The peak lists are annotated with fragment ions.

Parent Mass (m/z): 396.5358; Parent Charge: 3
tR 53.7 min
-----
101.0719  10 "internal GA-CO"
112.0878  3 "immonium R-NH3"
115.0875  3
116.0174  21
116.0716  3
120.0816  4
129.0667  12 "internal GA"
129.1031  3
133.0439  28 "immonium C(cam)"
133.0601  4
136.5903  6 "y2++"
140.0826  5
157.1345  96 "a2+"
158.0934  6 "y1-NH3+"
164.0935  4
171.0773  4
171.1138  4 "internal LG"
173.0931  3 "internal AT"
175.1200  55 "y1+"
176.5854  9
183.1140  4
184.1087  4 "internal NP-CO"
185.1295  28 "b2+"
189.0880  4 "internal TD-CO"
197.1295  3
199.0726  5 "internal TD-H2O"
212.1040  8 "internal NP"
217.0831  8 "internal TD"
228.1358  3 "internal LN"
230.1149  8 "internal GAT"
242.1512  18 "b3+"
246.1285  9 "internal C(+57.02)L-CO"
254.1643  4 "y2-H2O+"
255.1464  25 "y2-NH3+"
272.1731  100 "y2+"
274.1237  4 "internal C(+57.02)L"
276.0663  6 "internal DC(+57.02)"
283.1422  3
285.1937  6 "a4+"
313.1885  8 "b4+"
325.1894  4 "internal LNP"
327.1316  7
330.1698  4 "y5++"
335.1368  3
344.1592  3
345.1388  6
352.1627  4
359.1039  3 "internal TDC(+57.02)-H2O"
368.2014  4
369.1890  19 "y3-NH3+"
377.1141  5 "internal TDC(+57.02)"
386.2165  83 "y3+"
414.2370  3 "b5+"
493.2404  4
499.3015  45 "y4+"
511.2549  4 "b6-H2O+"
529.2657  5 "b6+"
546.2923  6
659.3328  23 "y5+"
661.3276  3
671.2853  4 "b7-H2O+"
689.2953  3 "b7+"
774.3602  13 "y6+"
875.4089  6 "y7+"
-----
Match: ALGATDC(+57.02)LNPR
Est. probability: 0.99
Mods: carbamidomethylation on C7
Theoretical neutral mass: 1186.5765 Da
Backbone bonds with an ion: 9 of 10
Protein: All-trans-retinol dehydrogenase [NAD(+)] ADH4 (ADH4, P08319)
Location: 240-250
Species: Homo sapiens
Precursor neutral mass: 1186.586 Da

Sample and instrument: The sample material stems from Homo sapiens. Recorded for this sample: method: Q Exactive, LC-MS/MS. Proteolysis: trypsin. Peptide fragmentation: HCD.